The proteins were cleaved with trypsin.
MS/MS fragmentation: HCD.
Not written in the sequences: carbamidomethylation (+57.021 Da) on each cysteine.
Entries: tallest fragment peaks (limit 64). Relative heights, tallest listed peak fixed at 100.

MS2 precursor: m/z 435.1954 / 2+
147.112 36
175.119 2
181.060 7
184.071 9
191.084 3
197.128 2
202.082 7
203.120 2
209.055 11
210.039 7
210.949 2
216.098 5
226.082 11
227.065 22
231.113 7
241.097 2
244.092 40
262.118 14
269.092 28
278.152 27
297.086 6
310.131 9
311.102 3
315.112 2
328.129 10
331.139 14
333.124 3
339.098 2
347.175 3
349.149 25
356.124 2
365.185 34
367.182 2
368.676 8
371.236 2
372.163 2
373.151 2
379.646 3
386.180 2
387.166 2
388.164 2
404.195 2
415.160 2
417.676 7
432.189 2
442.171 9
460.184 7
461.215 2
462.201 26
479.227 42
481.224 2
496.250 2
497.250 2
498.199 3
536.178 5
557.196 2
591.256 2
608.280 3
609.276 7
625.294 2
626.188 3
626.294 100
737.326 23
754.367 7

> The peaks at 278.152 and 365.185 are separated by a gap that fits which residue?
Observed 87.033, residue mass 87.032, matched to serine (S).

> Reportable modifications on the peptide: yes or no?
Negative.

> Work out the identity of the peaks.
147.11 y(1) | 184.07 int NS-H2O | 202.08 int NS | 216.10 a(2) | 226.08 b(2)-H2O | 227.07 b(2)-NH3 | 231.11 y(4)-H2O++ | 244.09 b(2) | 262.12 int FN | 278.15 y(2) | 315.11 int NSM-H2O | 331.14 int FNS-H2O | 333.12 int NSM | 347.18 y(3)-H2O | 349.15 int FNS | 365.19 y(3) | 368.68 y(6)-H2O++ | 373.15 b(3)-H2O | 461.22 y(4)-H2O | 462.20 y(4)-NH3 | 479.23 y(4) | 608.28 y(5)-H2O | 626.29 y(5) | 737.33 y(6)-NH3

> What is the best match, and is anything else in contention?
{"DQFNSMK": "99%"}

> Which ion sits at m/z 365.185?
Peak at m/z 365.185, assigned y(3): the last 3 residues (SMK), charge 1+.